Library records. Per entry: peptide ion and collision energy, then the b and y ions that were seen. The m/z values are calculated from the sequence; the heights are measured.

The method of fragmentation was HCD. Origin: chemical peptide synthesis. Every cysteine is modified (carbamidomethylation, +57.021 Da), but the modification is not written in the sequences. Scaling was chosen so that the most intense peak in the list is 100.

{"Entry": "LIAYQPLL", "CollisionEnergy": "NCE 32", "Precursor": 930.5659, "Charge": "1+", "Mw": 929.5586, "ions": [[227.175,66,"b2"],[245.186,27,"y2"],[298.213,100,"b3"],[342.239,79,"y3"],[461.276,23,"b4"],[470.297,8,"y4"],[589.334,13,"b5"],[686.387,4,"b6"]]}

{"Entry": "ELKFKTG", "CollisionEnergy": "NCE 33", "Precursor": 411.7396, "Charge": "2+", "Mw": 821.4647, "ions": [[177.087,100,"y2"],[243.134,10,"b2"],[290.676,18,"y5 2+"],[305.182,60,"y3"],[347.218,38,"y6 2+"],[374.224,10,"b6 2+"],[452.250,70,"y4"],[518.297,18,"b4"],[580.345,94,"y5"],[646.392,6,"b5"],[693.429,7,"y6"]]}

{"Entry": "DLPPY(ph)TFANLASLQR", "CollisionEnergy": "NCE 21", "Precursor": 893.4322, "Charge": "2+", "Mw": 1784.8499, "ions": [[326.171,1,"b3"],[503.294,3,"y4"],[574.331,1,"y5"],[779.377,100,"y13 2+"],[1460.693,2,"y12"]]}